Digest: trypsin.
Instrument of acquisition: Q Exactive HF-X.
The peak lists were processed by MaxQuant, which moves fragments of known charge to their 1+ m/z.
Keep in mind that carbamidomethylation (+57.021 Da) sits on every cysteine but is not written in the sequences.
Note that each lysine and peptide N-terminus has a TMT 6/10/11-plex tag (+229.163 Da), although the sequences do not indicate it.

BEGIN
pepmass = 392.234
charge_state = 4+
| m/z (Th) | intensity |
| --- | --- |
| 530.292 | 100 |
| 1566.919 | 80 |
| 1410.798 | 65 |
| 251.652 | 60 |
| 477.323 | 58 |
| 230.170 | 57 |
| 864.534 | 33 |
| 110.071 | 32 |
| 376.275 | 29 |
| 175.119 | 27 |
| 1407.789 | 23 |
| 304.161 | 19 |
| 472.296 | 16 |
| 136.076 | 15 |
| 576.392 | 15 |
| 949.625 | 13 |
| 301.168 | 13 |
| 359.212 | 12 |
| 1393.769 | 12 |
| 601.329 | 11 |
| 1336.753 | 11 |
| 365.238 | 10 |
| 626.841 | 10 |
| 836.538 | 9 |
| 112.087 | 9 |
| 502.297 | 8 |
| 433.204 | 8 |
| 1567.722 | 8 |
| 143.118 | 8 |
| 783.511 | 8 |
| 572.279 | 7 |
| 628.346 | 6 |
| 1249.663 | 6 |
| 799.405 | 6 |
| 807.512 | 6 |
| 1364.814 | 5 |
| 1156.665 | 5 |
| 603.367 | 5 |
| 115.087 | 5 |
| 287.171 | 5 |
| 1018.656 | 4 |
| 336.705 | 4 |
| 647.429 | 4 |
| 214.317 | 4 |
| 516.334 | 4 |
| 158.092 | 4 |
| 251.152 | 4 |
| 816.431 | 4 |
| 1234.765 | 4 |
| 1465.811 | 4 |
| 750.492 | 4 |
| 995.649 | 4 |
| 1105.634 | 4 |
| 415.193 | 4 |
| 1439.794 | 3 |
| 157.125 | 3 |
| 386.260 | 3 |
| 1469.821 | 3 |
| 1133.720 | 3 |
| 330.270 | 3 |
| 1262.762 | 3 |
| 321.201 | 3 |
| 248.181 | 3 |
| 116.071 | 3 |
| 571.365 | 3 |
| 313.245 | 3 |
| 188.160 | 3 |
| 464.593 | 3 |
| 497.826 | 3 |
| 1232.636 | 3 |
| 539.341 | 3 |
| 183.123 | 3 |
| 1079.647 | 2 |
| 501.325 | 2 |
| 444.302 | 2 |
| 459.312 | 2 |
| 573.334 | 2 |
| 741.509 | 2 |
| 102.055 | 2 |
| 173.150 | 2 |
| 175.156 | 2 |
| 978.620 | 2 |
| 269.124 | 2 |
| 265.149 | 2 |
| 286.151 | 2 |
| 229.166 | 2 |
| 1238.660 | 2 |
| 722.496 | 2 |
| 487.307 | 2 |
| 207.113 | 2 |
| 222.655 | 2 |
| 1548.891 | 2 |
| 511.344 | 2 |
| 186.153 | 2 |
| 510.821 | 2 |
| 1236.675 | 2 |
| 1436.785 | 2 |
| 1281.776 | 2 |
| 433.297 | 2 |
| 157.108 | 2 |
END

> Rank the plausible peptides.
YKGGIREER (confidence 99%)

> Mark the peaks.
| m/z | ion |
|---|---|
| 175.119 | y1 |
| 304.161 | y2 |
| 433.204 | y3 |
| 816.431 | y7 |
| 750.492 | b2 |
| 807.512 | b3 |
| 864.534 | b4 |
| 1133.720 | b6 |
| 1262.762 | b7 |
| 157.108 | y1-H2O |
| 158.092 | y1-NH3 |
| 286.151 | y2-H2O |
| 415.193 | y3-H2O |
| 572.279 | y4-NH3 |
| 799.405 | y7-NH3 |
| 1156.665 | y8-NH3 |
| 365.238 | a1 |
| 722.496 | a2 |
| 836.538 | a4 |
| 1234.765 | a7 |
| 102.055 | Imm-E |
| 112.087 | Imm-R-NH3 |
| 136.076 | Imm-Y |
| 230.170 | intact tag |

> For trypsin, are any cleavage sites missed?
The chain stayed uncut after K2 and R6, which makes 2.

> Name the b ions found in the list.
b2, b3, b4, b6 and b7.

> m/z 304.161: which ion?
m/z 304.161 = y2; the last 2 residues (ER), charge 1+.

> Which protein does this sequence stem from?
RNA polymerase-associated protein LEO1 (LEO1, Q8WVC0), residues 594 to 602.